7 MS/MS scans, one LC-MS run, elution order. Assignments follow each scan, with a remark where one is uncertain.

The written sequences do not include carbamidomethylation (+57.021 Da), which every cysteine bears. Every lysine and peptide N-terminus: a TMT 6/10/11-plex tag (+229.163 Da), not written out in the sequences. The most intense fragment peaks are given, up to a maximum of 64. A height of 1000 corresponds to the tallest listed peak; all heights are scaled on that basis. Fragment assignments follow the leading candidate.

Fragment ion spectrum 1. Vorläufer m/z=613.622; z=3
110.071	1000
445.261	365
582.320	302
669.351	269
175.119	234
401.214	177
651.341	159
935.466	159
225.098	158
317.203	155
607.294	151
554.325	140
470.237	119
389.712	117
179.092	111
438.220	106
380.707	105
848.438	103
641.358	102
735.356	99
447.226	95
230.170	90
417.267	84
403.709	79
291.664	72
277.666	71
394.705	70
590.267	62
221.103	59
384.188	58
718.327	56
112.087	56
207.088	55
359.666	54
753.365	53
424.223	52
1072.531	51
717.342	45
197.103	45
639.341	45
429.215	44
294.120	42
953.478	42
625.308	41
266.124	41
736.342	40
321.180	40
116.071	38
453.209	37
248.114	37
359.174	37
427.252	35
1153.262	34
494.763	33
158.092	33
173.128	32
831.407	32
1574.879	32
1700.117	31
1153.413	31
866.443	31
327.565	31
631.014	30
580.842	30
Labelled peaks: [(175.12, "y1+"), (401.21, "y3+"), (625.31, "y5+"), (753.37, "y6+"), (866.44, "y7+"), (317.20, "b1+"), (445.26, "b2+"), (582.32, "b3+"), (291.66, "b3++"), (669.35, "b4+"), (403.71, "b5++"), (158.09, "y1-NH3+"), (384.19, "y3-NH3+"), (470.24, "y4-H2O+"), (607.29, "y5-H2O+"), (735.36, "y6-H2O+"), (736.34, "y6-NH3+"), (848.44, "y7-H2O+"), (935.47, "y8-H3PO4+"), (1072.53, "y9-H3PO4+"), (427.25, "b2-H2O+"), (651.34, "b4-H2O+"), (394.71, "b5-H2O++"), (438.22, "b6-H3PO4++"), (494.76, "b7-H3PO4++"), (417.27, "a2+"), (554.33, "a3+"), (641.36, "a4+"), (197.10, "int. HS-CO"), (207.09, "int. HS-H2O"), (225.10, "int. HS"), (266.12, "int. QH"), (110.07, "H immonium"), (112.09, "R-NH3 immonium"), (230.17, "cleaved tag")]
Peptide: SQHSHS[+79.9663]IQHSPER
Reliability: highly likely
Close rivals: SQHSHSIQHS[+79.9663]PER, less likely
PTMs: phosphorylation on S6
Theoretical neutral mass: 1837.8424 Da
Explained intensity: 76%
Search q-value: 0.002
Precursor neutral mass: 1837.844 Da

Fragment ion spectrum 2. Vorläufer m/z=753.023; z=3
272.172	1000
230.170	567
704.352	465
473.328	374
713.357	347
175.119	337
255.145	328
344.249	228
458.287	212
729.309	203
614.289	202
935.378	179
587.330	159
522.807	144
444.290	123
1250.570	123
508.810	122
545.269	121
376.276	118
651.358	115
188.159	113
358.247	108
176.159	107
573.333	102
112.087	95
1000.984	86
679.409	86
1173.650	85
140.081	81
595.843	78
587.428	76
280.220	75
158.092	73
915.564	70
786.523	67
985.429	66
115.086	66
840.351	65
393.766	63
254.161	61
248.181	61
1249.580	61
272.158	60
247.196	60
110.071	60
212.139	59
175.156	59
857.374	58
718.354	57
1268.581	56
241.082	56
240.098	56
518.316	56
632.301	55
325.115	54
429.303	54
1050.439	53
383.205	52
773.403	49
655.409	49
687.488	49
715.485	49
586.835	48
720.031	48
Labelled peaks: [(175.12, "y1+"), (272.17, "y2+"), (545.27, "y5+"), (587.43, "b1+"), (715.49, "b3+"), (358.25, "b3++"), (786.52, "b4+"), (393.77, "b4++"), (915.56, "b5+"), (458.29, "b5++"), (522.81, "b6++"), (1173.65, "b7+"), (587.33, "b7++"), (651.36, "b8++"), (158.09, "y1-NH3+"), (254.16, "y2-H2O+"), (255.15, "y2-NH3+"), (383.21, "y3-H2O+"), (614.29, "y6-H3PO4+"), (729.31, "y7-H3PO4+"), (857.37, "y8-H3PO4+"), (985.43, "y9-H3PO4+"), (687.49, "a3+"), (720.03, "parent-H3PO4+++"), (112.09, "R-NH3 immonium"), (230.17, "cleaved tag")]
Peptide: KGAAEEEQQDS[+79.9663]GSEPR via the M+1 peak
Reliability: almost certain
PTMs: phosphorylation on S11
Theoretical neutral mass: 2255.0473 Da
Explained intensity: 52%
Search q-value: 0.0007
Precursor neutral mass: 2256.047 Da (M+1 peak)

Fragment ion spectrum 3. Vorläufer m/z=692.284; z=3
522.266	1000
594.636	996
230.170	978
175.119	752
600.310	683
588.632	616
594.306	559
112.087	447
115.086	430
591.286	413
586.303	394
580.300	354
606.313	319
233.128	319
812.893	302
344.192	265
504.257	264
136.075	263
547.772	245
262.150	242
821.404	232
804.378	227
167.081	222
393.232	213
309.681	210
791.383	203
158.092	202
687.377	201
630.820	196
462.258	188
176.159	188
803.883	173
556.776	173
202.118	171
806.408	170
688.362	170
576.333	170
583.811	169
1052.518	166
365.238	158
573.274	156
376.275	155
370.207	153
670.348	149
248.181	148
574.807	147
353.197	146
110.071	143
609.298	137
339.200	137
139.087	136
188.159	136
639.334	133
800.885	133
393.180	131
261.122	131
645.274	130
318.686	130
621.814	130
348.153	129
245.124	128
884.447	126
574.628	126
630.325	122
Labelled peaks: [(175.12, "y1+"), (262.15, "y2+"), (522.27, "y4+"), (393.23, "b1+"), (158.09, "y1-NH3+"), (245.12, "y2-NH3+"), (504.26, "y4-H2O+"), (591.29, "y5-H3PO4+"), (547.77, "y9-H3PO4++"), (462.26, "b2-H3PO4+"), (309.68, "b3-H3PO4++"), (393.18, "b4-H3PO4++"), (365.24, "a1+"), (348.15, "int. PYS"), (112.09, "R-NH3 immonium"), (136.08, "Y immonium"), (230.17, "cleaved tag")]
Peptide: YS[+79.9663]RS[+79.9663]PYSRS[+79.9663]PYSR
Reliability: more likely than not
Close rivals: YS[+79.9663]RS[+79.9663]PYS[+79.9663]RSPYSR, less likely
Precursor neutral mass: 2073.830 Da

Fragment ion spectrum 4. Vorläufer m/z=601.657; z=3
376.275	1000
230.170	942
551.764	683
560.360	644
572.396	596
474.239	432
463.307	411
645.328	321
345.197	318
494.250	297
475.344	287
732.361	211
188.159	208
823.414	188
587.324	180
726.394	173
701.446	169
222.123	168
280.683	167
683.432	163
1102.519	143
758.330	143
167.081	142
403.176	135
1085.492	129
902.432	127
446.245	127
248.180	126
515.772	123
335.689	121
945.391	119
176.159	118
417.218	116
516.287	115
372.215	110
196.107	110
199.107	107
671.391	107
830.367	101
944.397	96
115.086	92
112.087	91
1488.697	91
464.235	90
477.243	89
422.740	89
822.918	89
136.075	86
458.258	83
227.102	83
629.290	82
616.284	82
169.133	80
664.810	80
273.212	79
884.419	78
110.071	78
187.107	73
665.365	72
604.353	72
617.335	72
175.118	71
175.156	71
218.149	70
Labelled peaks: [(376.28, "y1+"), (475.34, "y2+"), (572.40, "y3+"), (665.37, "y9++"), (345.20, "b1+"), (474.24, "b2+"), (587.32, "b3+"), (372.22, "b4++"), (494.25, "b6++"), (1102.52, "b7+"), (551.76, "b7++"), (616.28, "b8++"), (664.81, "b9++"), (683.43, "y4-H2O+"), (726.39, "b4-NH3+"), (1085.49, "b7-NH3+"), (446.25, "a2+"), (199.11, "int. EP-CO"), (227.10, "int. EP"), (112.09, "R-NH3 immonium"), (230.17, "cleaved tag")]
Peptide: DELREDDEPVK
Reliability: almost certain
PTMs: only the fixed ones
Theoretical neutral mass: 1801.9464 Da
Explained intensity: 51%
Precursor neutral mass: 1801.949 Da

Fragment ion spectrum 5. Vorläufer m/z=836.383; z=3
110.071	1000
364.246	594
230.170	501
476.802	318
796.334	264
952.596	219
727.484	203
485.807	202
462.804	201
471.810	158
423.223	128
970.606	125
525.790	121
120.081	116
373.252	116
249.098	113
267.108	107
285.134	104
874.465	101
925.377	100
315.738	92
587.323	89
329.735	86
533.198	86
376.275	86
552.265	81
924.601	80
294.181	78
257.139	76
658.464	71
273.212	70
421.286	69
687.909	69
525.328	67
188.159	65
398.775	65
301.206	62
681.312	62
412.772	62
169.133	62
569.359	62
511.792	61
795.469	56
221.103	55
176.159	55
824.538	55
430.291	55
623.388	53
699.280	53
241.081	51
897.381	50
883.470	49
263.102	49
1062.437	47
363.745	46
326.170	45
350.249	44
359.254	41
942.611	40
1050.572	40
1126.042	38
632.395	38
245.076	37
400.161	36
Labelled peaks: [(533.20, "y4+"), (301.21, "b1+"), (658.46, "b2+"), (329.74, "b2++"), (1050.57, "b5+"), (525.79, "b5++"), (727.48, "b3-H3PO4+"), (364.25, "b3-H3PO4++"), (824.54, "b4-H3PO4+"), (412.77, "b4-H3PO4++"), (952.60, "b5-H3PO4+"), (476.80, "b5-H3PO4++"), (525.33, "b6-H3PO4++"), (623.39, "b8-H3PO4++"), (687.91, "b9-H3PO4++"), (874.47, "b12-H3PO4++"), (273.21, "a1+"), (245.08, "int. ED"), (249.10, "int. EH-H2O"), (257.14, "int. HF-CO"), (263.10, "int. FD"), (267.11, "int. EH"), (285.13, "int. HF"), (294.18, "int. PPV"), (326.17, "int. PVE"), (400.16, "int. HFD"), (423.22, "int. PPVE"), (552.27, "int. PPVEE"), (681.31, "int. PPVEEE"), (699.28, "int. PVEEED"), (110.07, "H immonium"), (120.08, "F immonium"), (230.17, "cleaved tag")]
Peptide: AKS[+79.9663]PQPPVEEEDEHFDD
Reliability: almost certain
PTMs: phosphorylation on S3
Theoretical neutral mass: 2506.1307 Da
Explained intensity: 65%
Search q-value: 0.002
Precursor neutral mass: 2506.127 Da

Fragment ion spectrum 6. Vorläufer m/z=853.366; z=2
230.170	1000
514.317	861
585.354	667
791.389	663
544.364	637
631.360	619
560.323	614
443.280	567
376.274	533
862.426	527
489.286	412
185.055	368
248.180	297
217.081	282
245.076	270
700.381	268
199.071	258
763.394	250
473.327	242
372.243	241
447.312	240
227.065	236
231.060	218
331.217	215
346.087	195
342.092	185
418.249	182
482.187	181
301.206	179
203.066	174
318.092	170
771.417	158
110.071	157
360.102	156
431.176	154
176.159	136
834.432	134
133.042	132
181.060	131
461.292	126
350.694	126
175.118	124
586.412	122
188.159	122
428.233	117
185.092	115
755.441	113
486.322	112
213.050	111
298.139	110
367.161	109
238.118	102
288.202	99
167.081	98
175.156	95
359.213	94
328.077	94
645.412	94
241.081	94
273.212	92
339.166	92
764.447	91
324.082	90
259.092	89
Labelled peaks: [(331.22, "b1+"), (418.25, "b2+"), (489.29, "b3+"), (560.32, "b4+"), (631.36, "b5+"), (791.39, "b6+"), (862.43, "b7+"), (231.06, "y2-H2O+"), (318.09, "y3-H3PO4+"), (431.18, "y4-H3PO4+"), (461.29, "a3+"), (763.39, "a6+"), (834.43, "a7+"), (133.04, "C(cam) immonium"), (230.17, "cleaved tag")]
Peptide: TSAAACAVTDLS[+79.9663]DD
Reliability: about even
Close rivals: TSAAACAVT[+79.9663]DLSDD, less likely
Precursor neutral mass: 1704.717 Da

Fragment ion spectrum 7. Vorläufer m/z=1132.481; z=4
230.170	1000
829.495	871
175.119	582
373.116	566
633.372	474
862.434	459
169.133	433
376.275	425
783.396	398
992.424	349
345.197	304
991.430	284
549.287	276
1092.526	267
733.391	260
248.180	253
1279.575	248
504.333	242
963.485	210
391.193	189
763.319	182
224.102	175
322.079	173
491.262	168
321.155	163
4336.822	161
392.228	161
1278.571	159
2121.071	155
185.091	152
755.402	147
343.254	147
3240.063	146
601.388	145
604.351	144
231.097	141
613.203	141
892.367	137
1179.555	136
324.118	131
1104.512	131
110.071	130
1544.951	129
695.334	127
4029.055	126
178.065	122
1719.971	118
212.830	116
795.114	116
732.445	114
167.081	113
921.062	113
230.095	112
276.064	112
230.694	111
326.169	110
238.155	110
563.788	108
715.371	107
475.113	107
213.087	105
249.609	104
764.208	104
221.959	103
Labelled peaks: [(175.12, "y1+"), (391.19, "y3+"), (763.32, "y6+"), (892.37, "y7+"), (991.43, "y8+"), (1104.51, "y9+"), (1278.57, "y11+"), (343.25, "b1+"), (604.35, "b4+"), (733.39, "b5+"), (862.43, "b6+"), (963.49, "b7+"), (1092.53, "b8+"), (1179.56, "b9+"), (373.12, "int. PCD"), (230.17, "cleaved tag"), (1279.58, "y11+ 13C")]
Peptide: LSSSEETESTQCCPGSPVAQTES[+79.9663]PCDLSSIVEEENTDR via the M+2 peak
Reliability: less likely
Close rivals: LSSSEETESTQCCPGS[+79.9663]PVAQTESPCDLSSIVEEENTDR via the M+2 peak, less likely; LSSSEETEST[+79.9663]QCCPGSPVAQTESPCDLSSIVEEENTDR via the M+2 peak, less likely; LSSSEETESTQCCPGSPVAQT[+79.9663]ESPCDLSSIVEEENTDR via the M+2 peak, less likely
Precursor neutral mass: 4525.895 Da (M+2 peak)

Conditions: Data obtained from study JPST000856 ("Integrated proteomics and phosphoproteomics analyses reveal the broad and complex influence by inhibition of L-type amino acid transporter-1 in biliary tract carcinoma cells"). Material from Homo sapiens was analysed. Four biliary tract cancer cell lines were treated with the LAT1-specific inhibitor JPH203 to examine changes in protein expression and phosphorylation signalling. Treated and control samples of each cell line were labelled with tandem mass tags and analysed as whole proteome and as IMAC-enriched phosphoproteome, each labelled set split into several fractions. The sample: strain: KKU-213; material: biliary tract cancer cells; extract: IMAC phosphopeptide enrichment. The proteins were cleaved with trypsin. Spectrometer: Q Exactive.